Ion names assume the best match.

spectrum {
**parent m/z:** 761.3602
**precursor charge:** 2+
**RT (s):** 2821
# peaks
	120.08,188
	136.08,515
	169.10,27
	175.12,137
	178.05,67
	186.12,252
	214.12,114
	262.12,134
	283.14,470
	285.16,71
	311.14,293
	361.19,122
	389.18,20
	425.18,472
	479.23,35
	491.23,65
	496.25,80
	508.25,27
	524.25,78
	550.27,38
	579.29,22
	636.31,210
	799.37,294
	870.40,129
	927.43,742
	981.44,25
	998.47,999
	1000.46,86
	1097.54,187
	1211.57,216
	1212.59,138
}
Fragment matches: 175.12 y1; 361.19 y3; 508.25 y4; 579.29 y5; 636.31 y6; 799.37 y7; 870.40 y8; 927.43 y9; 998.47 y10; 1097.54 y11; 1211.57 y12; 311.14 b2; 425.18 b3; 524.25 b4; 491.23 y4-NH3; 981.44 y10-NH3; 283.14 a2; 496.25 a4; 186.12 NV-CO internal; 214.12 NV internal; 262.12 FN internal; 285.16 NVA internal; 120.08 Imm-F; 136.08 Imm-Y
Rank 1: YFNVAGAYGAFGER - 0.99
Chemical formula: C71H96N18O20; Monoisotopic mass: 1520.7048 Da; Error: +0.7 ppm; Cleavages seen: 11 of 13; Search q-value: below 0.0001; Protein match: UDP-glucose 4-epimerase (RAM_12280, A0A9R0U7S7); Residues: 172-185; Species: Amycolatopsis mediterranei; Observed mass: 1520.706 Da; Order taken from the database: Y1-F2, G12-E13

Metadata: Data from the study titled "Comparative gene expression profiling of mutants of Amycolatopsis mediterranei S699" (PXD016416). The material is from Amycolatopsis mediterranei S699. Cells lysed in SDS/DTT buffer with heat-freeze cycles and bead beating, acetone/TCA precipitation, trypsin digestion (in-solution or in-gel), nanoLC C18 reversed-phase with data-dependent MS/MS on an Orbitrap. Proteins were cut into peptides with trypsin. Recorded on Q Exactive.